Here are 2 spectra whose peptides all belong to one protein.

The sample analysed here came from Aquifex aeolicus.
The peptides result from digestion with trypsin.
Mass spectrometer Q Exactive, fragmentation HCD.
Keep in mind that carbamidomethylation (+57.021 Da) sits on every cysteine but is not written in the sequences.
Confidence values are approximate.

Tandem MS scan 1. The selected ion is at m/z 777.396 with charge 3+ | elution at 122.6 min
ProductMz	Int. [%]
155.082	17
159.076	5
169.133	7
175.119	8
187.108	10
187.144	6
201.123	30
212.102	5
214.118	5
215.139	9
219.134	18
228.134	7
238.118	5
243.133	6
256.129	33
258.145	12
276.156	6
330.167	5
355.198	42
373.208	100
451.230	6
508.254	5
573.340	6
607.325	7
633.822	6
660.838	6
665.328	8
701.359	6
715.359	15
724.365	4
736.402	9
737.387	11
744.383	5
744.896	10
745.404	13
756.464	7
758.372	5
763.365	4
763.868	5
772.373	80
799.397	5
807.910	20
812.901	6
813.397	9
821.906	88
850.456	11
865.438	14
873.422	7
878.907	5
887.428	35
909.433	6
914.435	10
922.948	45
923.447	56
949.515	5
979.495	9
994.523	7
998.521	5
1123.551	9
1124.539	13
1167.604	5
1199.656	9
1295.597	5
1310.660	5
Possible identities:
#1 DVVHGVHIHGTNYNVMAIPGTV: very high
Ion assignments:
155.082,internal PG
159.076,internal GT
187.108,a2
201.123,y2-H2O
214.118,internal NV
219.134,y2
238.118,internal PGT-H2O
256.129,internal PGT
258.145,y3-H2O
276.156,y3
355.198,y4-H2O
373.208,y4
451.230,b4
508.254,b5
607.325,b6
633.822,b12 2+
715.359,b13 2+
744.383,b7
763.365,b14-H2O 2+
763.868,b14-NH3 2+
772.373,b14 2+
812.901,b15-H2O 2+
813.397,b15-NH3 2+
821.906,b15 2+
878.907,b16-NH3 2+
887.428,b16 2+
914.435,b17-NH3 2+
922.948,b17 2+
923.447,b17 2+ 13C
979.495,b18 2+
994.523,b9

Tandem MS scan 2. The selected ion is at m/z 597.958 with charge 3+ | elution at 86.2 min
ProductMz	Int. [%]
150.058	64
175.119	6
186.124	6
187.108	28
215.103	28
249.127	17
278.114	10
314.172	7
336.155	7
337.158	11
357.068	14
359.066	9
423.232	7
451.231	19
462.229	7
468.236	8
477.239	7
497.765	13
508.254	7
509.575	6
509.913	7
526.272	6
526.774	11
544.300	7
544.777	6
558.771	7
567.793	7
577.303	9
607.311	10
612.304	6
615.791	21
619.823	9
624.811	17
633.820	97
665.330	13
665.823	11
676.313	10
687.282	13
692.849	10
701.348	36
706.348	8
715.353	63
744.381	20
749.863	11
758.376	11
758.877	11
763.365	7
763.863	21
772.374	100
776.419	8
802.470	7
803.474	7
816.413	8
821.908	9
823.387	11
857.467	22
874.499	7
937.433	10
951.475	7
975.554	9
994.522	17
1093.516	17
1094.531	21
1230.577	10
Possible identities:
#1 DVVHGVHIHGTNYNVM: very high
Ion assignments:
150.058,y1
187.108,a2
215.103,b2
249.127,y2
278.114,internal NY
314.172,b3
451.231,b4
497.765,b9 2+
508.254,b5
526.272,b10 2+
567.793,b11-H2O 2+
624.811,b12-H2O 2+
633.820,b12 2+
706.348,b13-H2O 2+
715.353,b13 2+
744.381,b7
763.365,b14-H2O 2+
763.863,b14-NH3 2+
772.374,b14 2+
821.908,b15 2+
857.467,b8
994.522,b9

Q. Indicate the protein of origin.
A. Cytochrome c oxidase subunit II (coxB2, O67936).

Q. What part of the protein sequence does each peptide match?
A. DVVHGVHIHGTNYNVM (29-44), DVVHGVHIHGTNYNVMAIPGTV (29-50).

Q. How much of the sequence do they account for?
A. The peptides cover 22 of the 85 residues, i.e. 26%.